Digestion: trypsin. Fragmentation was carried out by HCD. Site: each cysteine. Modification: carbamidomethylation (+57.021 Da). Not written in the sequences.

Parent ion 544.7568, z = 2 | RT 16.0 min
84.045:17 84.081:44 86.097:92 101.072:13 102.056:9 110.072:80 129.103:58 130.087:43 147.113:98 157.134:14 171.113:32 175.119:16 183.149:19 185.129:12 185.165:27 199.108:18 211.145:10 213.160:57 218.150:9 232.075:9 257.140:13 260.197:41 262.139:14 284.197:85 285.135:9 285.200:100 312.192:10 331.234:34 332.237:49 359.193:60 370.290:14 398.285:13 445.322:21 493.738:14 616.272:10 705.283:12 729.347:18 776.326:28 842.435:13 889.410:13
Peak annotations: 147.113: y1, 262.139: y2, 359.193: y3, 705.283: y6, 776.326: y7, 889.410: y8, 493.738: y9^2, 199.108: b2, 312.192: b3, 129.103: y1-H2O, 130.087: y1-NH3, 171.113: a2, 284.197: a3, 157.134: LA-CO internal, 183.149: PL-CO internal, 185.129: LA internal, 211.145: PL internal, 232.075: AC internal, 84.081: K-NH3 immonium, 86.097: L/I immonium
Call: TPLACADPDK at M+1
Confidence: 0.85
PTMs: only the fixed ones
Elemental formula: C45H74N12O17S
Monoisotopic mass: 1086.5016 Da
Explained intensity: 55%
Backbone bonds with an ion: 7 of 9
Order taken from the database: C5-D7